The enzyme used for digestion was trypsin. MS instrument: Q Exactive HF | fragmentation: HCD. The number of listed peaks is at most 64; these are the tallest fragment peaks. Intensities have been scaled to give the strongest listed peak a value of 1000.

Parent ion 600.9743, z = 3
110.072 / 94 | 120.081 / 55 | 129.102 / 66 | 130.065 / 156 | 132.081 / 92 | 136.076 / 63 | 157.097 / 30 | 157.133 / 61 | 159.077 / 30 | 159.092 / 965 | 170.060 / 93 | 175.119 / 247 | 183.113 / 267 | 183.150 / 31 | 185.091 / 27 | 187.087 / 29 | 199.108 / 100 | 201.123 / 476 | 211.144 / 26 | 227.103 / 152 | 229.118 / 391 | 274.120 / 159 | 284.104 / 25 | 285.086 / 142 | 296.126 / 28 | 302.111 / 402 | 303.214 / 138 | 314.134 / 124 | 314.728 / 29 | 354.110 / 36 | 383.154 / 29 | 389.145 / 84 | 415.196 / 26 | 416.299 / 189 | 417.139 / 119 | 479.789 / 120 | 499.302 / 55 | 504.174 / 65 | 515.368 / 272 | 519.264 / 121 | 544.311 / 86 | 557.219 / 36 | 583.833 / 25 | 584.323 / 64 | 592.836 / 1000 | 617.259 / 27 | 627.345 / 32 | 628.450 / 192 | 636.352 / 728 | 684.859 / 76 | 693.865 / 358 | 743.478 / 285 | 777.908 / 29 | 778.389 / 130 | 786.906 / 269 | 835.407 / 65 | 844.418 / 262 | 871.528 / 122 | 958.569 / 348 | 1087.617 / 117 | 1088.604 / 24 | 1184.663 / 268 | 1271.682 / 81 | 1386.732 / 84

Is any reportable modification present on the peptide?
Modifications to report: none.

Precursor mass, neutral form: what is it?
Neutral mass: 1799.901 Da; formula: (m/z − 1.00728) × 3.

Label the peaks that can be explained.
| m/z | ion |
|---|---|
| 175.119 | y1 +R |
| 303.214 | y2 +K |
| 416.299 | y3 +L |
| 515.368 | y4 +V |
| 628.450 | y5 +I |
| 314.728 | y5 2+ |
| 743.478 | y6 +D |
| 871.528 | y7 +Q |
| 958.569 | y8 +S |
| 479.789 | y8 2+ |
| 1087.617 | y9 +E |
| 544.311 | y9 2+ |
| 1184.663 | y10 +P |
| 592.836 | y10 2+ |
| 636.352 | y11 2+ +S |
| 1386.732 | y12 +D |
| 693.865 | y12 2+ |
| 786.906 | y13 2+ +W |
| 844.418 | y14 2+ +D |
| 229.118 | b2 +LD |
| 415.196 | b3 +W |
| 617.259 | b5 +DS |
| 583.833 | y10-H2O 2+ |
| 584.323 | y10-NH3 2+ |
| 627.345 | y11-H2O 2+ |
| 684.859 | y12-H2O 2+ |
| 778.389 | y13-NH3 2+ |
| 835.407 | y14-H2O 2+ |
| 201.123 | a2 |
| 157.097 | int. SP-CO |
| 185.091 | int. SP |
| 199.108 | int. PE-CO |
| 227.103 | int. PE |
| 274.120 | int. DW-CO |
| 296.126 | int. SPE-H2O |
| 302.111 | int. DW |
| 314.134 | int. SPE |
| 389.145 | int. WDS |
| 417.139 | int. DWD |
| 504.174 | int. DWDS |
| 557.219 | int. PESQD |
| 159.092 | imm(W) |

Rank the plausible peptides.
LDWDSPESQDIVLKR - 99%

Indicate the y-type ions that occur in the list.
y1, y2, y3, y4, y5, y6, y7, y8, y9, y10, y11, y12, y13 and y14.

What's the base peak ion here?
Identity of m/z 592.836: y10 2+ - the last 10 residues (PESQDIVLKR), charge 2+.

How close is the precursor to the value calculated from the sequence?
With a calculated m/z of 600.9757, the error comes to -2.4 ppm.

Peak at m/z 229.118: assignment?
The peak at m/z 229.118 comes from b2, that is, the first 2 residues (LD), charge 1+.